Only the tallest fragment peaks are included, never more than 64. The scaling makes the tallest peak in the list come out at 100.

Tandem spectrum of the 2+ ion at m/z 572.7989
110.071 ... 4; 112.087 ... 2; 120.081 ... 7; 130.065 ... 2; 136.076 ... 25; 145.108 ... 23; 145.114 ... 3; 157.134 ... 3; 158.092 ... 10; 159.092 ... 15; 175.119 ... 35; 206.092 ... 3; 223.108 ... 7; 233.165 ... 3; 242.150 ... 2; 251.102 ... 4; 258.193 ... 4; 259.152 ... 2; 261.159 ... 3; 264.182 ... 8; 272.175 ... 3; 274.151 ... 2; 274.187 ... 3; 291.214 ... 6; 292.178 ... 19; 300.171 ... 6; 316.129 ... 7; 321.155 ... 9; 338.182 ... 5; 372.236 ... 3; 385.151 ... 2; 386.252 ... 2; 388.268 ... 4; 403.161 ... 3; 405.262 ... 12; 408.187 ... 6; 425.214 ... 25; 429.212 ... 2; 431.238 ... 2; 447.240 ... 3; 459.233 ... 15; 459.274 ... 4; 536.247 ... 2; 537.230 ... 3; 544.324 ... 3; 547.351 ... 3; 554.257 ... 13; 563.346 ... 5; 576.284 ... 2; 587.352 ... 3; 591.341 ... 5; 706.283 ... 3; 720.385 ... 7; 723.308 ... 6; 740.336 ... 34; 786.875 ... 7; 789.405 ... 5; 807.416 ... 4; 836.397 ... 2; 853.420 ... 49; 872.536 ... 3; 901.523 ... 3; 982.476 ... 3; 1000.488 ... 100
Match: (itraq4)-FLWESYR - near certain
Cleavages seen: 6 of 6; Species: Mus musculus; Precursor neutral mass: 1143.583 Da
Annotated peaks: {"y1 +R": 175.119, "y2 +Y": 338.182, "y3 +S": 425.214, "y4 +E": 554.257, "y5 +W": 740.336, "y6 +L": 853.420, "b1 +(itraq4)-F": 292.178, "b2 +L": 405.262, "b3 +W": 591.341, "b4 +E": 720.385, "b5 +S": 807.416, "y1-NH3": 158.092, "y2-NH3": 321.155, "y3-NH3": 408.187, "y4-H2O": 536.247, "y4-NH3": 537.230, "y5-NH3": 723.308, "y6-NH3": 836.397, "b5-H2O": 789.405, "a1": 264.182, "a3": 563.346, "internal-SY-CO": 223.108, "internal-SY": 251.102, "internal-LW-CO": 272.175, "internal-LW": 300.171, "internal-WE": 316.129, "internal-WES-H2O": 385.151, "internal-WES": 403.161, "internal-LWE": 429.212, "imm. R-NH3": 112.087, "imm. F": 120.081, "imm. Y": 136.076, "imm. W": 159.092, "intact tag": 145.108}

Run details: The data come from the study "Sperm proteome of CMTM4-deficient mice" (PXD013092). Taxon: Mus musculus. The sample: material: sperm; itraq mix: Cmtm4 knockout and wild type. Digest: trypsin. Source instrument: Q Exactive.